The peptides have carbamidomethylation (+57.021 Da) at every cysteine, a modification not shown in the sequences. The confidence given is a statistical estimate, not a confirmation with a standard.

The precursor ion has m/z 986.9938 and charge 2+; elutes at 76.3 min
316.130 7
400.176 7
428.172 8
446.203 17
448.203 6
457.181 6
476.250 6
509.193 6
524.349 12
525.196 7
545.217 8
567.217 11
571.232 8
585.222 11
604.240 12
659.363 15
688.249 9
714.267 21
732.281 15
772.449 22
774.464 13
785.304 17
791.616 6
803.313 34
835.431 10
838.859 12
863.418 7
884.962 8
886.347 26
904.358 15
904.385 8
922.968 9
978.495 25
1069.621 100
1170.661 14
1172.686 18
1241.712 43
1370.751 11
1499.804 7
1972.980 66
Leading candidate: EGTWEEATPTVLLAEAQK (good)
Modifications: none
Monoisotopic mass: 1971.9789 Da
Intensity explained: 69%
Bonds covered: 7 of 17
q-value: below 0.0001
Residues the ladder does not order: E1-W4, P9-V11, L13-K18
Peaks accounted for:
316.130 7 internal-WE
400.176 7 none
428.172 8 none
446.203 17 none
448.203 6 none
457.181 6 none
476.250 6 none
509.193 6 none
524.349 12 none
525.196 7 none
545.217 8 none
567.217 11 none
571.232 8 none
585.222 11 b(5)-H2O+
604.240 12 none
659.363 15 y(6)+
688.249 9 none
714.267 21 b(6)-H2O+
732.281 15 b(6)+
772.449 22 y(7)+
774.464 13 none
785.304 17 b(7)-H2O+
791.616 6 none
803.313 34 b(7)+
835.431 10 none
838.859 12 none
863.418 7 none
884.962 8 y(16)-H2O++
886.347 26 b(8)-H2O+
904.358 15 b(8)+
904.385 8 none
922.968 9 none
978.495 25 parent-NH3++
1069.621 100 y(10)+
1170.661 14 y(11)+
1172.686 18 none
1241.712 43 y(12)+
1370.751 11 y(13)+
1499.804 7 y(14)+
1972.980 66 parent+

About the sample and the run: Species: Bos taurus. Experimental condition: strain: Holstein (donor dams); material: pooled embryos; setting: developed in vivo; time: 8-12 cell stage. Digestion: trypsin. The data come from timsTOF Pro.